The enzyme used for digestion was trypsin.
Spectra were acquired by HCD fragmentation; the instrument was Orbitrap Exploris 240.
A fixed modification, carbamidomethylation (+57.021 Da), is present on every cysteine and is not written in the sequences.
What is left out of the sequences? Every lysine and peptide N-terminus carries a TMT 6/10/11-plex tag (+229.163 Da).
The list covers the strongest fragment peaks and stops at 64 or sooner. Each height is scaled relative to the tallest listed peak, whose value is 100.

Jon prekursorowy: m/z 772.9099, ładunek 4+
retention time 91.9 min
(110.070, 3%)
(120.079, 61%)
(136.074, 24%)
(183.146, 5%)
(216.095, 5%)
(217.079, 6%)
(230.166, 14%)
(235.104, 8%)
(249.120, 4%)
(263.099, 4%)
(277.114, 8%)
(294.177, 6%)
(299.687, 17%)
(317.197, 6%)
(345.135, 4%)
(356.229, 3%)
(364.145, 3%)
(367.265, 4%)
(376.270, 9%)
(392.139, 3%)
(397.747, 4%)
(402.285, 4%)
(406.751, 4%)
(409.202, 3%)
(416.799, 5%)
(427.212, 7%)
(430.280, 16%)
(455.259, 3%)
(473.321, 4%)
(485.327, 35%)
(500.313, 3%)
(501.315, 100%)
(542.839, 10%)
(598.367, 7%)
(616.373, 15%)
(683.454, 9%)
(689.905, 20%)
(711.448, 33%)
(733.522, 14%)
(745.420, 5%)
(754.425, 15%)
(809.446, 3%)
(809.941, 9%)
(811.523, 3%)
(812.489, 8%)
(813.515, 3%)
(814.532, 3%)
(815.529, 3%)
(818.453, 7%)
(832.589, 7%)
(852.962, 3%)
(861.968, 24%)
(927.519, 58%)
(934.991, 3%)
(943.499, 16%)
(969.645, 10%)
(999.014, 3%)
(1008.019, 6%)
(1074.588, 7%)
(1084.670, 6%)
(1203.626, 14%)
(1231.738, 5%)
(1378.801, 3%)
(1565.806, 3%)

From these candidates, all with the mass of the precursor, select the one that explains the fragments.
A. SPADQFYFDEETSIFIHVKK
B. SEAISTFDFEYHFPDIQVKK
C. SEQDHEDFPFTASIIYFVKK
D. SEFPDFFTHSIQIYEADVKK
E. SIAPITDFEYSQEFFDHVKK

The answer is E, SIAPITDFEYSQEFFDHVKK. The matched b and y ions number 8 for A, 7 for B, 6 for C, 6 for D and 26 for E.

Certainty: very high
What each peak is:
376.270,y1+
733.522,y2+
367.265,y2++
832.589,y3+
416.799,y3++
969.645,y4+
485.327,y4++
1084.670,y5+
542.839,y5++
1231.738,y6+
616.373,y6++
1378.801,y7+
689.905,y7++
754.425,y8++
818.453,y9++
861.968,y10++
943.499,y11++
1008.019,y12++
317.197,b1+
430.280,b2+
501.315,b3+
598.367,b4+
711.448,b5+
812.489,b6+
927.519,b7+
1074.588,b8+
1203.626,b9+
745.420,y8-H2O++
809.446,y9-H2O++
809.941,y9-NH3++
852.962,y10-H2O++
934.991,y11-NH3++
999.014,y12-H2O++
402.285,a2+
473.321,a3+
683.454,a5+
216.095,int SQ
217.079,int TD
235.104,int DF-CO
249.120,int FE-CO
263.099,int DF
277.114,int FE
345.135,int SQE
364.145,int TDF
392.139,int DFE
427.212,int PITD
110.070,immonium H
120.079,immonium F
136.074,immonium Y
230.166,tag ion